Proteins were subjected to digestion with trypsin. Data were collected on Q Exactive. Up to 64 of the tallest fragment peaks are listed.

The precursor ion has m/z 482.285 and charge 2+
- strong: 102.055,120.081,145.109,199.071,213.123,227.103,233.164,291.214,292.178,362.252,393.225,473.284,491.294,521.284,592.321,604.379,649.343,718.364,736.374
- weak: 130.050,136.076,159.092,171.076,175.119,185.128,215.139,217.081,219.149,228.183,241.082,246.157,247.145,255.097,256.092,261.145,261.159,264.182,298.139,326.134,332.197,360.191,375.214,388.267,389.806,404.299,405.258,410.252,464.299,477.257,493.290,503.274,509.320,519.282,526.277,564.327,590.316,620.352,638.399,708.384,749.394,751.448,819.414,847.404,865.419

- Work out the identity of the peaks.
  y1 +K(itraq4) at 291.214; y2 +A at 362.252; y3 +E at 491.294; y4 +L at 604.379; y5 +F at 751.448; b2 +(ac)-AV at 213.123; b3 +F at 360.191; y3-H2O at 473.284; a2 at 185.128; a3 at 332.197; imm(E) at 102.055; imm(F) at 120.081; intact tag at 145.109

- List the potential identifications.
  (ac)-AVFLEAK(itraq4) (99%)